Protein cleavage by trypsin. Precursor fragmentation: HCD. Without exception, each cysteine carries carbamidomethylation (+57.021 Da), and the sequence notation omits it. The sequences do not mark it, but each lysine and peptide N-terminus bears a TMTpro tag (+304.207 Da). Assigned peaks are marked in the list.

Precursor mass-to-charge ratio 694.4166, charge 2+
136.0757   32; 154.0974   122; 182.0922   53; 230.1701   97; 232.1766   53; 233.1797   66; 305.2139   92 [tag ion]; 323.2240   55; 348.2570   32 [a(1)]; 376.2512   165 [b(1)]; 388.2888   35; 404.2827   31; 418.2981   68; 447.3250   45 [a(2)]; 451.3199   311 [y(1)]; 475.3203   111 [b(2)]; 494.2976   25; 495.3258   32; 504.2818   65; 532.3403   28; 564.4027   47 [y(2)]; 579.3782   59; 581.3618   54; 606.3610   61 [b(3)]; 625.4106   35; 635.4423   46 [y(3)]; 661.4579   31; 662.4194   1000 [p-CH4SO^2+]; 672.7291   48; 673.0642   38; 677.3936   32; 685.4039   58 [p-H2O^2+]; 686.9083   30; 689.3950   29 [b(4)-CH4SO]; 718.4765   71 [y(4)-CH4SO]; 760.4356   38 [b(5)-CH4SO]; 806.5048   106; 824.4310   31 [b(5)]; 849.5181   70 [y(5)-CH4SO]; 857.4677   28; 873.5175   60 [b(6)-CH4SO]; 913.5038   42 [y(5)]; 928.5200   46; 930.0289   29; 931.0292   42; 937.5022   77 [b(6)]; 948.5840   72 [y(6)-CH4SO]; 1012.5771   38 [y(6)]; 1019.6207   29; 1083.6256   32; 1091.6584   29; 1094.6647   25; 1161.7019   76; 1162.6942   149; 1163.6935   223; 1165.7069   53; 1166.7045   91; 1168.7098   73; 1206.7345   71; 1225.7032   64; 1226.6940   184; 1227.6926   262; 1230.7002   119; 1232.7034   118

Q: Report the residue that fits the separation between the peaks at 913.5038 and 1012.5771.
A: With a residue mass of 99.0684, valine (V) matches the gap of 99.0733.

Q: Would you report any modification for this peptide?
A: Yes, the following: oxidation on M4.

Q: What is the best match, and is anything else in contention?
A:
- AVMM[Oxidation]AIK - strong

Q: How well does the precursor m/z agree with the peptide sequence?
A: The computed m/z is 694.4185; the error is therefore -2.7 ppm.